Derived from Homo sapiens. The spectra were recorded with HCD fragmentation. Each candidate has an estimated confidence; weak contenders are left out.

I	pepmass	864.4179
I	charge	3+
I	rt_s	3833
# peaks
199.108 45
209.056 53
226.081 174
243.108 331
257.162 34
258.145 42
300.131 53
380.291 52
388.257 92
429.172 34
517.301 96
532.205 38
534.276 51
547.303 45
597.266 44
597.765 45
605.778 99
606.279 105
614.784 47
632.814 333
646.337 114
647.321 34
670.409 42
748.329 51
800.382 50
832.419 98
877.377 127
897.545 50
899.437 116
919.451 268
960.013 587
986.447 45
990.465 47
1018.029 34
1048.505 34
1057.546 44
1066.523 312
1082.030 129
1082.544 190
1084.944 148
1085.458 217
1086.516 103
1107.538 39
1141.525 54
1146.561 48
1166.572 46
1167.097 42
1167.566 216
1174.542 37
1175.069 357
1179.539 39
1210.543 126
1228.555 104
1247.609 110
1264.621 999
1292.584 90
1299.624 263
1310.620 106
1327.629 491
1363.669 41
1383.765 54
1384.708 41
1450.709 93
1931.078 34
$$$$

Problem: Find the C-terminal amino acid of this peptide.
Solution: Lysine, K.

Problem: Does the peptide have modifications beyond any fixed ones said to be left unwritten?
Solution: No, there is none to report.

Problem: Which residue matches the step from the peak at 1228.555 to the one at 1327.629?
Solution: The interval measures 99.074 and matches valine (V), residue mass 99.068.

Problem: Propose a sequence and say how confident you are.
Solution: NQGEGAAEREVSVPTFSWEEIQK
Match confidence: 99%

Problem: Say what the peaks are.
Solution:
388.257 → y3
517.301 → y4
646.337 → y5
832.419 → y6
919.451 → y7
1066.523 → y8
1167.566 → y9
1264.621 → y10
632.814 → y10 2+
1450.709 → y12
1082.030 → y19 2+
1146.561 → y20 2+
1175.069 → y21 2+
243.108 → b2
300.131 → b3
429.172 → b4
1141.525 → b11
1228.555 → b12
614.784 → b12 2+
1327.629 → b13
257.162 → y2-H2O
258.145 → y2-NH3
1048.505 → y8-H2O
1166.572 → y21-NH3 2+
226.081 → b2-NH3
1210.543 → b12-H2O
605.778 → b12-H2O 2+
1299.624 → a13
199.108 → internal-PT
532.205 → internal-SWEE
748.329 → internal-PTFSWE
606.279 → b12-H2O 2+ iso1

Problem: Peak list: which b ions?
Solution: b2, b3, b4, b11, b12 and b13.

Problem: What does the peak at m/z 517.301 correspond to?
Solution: The peak at m/z 517.301 belongs to y4, i.e. the last 4 residues (EIQK), charge 1+.

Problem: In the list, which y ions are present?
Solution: y3, y4, y5, y6, y7, y8, y9, y10, y12, y19, y20 and y21.